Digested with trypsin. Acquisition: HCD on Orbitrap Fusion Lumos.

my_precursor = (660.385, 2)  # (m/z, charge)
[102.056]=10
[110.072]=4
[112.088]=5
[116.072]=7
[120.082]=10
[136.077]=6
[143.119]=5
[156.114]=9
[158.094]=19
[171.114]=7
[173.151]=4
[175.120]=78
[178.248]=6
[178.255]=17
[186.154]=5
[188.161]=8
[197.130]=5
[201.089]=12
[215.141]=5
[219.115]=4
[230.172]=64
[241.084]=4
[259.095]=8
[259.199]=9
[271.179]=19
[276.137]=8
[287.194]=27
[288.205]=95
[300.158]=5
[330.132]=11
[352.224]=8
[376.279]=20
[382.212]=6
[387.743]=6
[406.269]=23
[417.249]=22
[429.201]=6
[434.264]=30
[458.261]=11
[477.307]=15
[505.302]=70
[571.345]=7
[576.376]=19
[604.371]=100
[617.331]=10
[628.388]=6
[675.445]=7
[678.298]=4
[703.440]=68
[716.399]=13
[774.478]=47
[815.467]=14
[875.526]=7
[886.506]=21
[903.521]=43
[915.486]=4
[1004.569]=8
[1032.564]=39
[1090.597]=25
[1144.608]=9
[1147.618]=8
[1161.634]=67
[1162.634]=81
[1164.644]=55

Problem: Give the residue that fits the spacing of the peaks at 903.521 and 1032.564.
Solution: That is a gap of 129.043, so it matches glutamate (E) (residue mass 129.043).

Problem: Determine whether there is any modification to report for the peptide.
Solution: Yes, the peptide carries a TMT 6/10/11-plex tag on the N-terminus.

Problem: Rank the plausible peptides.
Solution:
1) [TMT6plex]-GFAVVAEEIR [99%]

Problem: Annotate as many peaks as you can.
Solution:
604.371 b4
288.205 y2
175.120 y1
505.302 b3
703.440 b5
230.172 whole tag
774.478 b6
903.521 b7
1032.564 b8
434.264 b2
287.194 b1
406.269 a2
417.249 y3
886.506 y8
271.179 y2-NH3
158.094 y1-NH3
576.376 a4
477.307 a3
815.467 y7
716.399 y6
201.089 AE internal
330.132 AEE internal
120.082 imm(F)
617.331 y5
102.056 imm(E)
259.199 a1
1004.569 a8
259.095 EE internal
875.526 a7
675.445 a5
171.114 AV internal
429.201 VAEE internal
300.158 VAE internal
112.088 imm(R-NH3)
143.119 AV-CO internal
219.115 FA internal
241.084 EE-H2O internal

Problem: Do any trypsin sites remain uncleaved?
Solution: Missed cleavages: none.

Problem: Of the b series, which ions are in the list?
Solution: b1, b2, b3, b4, b5, b6, b7 and b8.

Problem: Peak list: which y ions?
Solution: y1, y2, y3, y5, y6, y7 and y8.